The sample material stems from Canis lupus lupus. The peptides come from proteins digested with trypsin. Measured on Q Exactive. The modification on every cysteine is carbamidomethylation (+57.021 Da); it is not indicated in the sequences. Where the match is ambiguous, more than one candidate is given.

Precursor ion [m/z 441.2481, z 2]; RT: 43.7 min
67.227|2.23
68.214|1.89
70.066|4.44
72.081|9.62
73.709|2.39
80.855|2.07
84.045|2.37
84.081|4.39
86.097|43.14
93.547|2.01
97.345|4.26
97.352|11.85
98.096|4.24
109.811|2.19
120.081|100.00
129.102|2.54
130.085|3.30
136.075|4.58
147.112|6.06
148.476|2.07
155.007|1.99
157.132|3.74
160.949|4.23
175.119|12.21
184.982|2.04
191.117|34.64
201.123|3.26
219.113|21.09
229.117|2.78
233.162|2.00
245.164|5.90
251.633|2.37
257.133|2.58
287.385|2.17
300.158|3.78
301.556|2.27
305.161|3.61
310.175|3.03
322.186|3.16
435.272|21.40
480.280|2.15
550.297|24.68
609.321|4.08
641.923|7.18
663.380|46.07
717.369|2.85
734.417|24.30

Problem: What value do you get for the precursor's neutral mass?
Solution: From (m/z − 1.00728) × 2 we get 880.482 Da.

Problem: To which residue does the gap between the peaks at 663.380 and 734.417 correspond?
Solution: The residue mass of alanine (A) is 71.037, which matches the gap of 71.037.

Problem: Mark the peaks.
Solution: 86.097 (imm(L/I)), 120.081 (imm(F)), 175.119 (y1), 191.117 (a2), 201.123 (LD-CO internal), 219.113 (b2), 229.117 (LD internal), 305.161 (y2-NH3), 322.186 (y2), 435.272 (y3), 550.297 (y4), 663.380 (y5), 734.417 (y6)

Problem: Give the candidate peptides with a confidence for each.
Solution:
#1 FALDLFR 0.99

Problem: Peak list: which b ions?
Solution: b2.

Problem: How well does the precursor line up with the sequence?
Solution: Theoretical m/z 441.2476; mass error +1.1 ppm.

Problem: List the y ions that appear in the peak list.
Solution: y1, y2, y3, y4, y5 and y6.

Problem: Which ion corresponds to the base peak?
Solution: Ion imm(F) is the peak at m/z 120.081: the immonium ion of phenylalanine.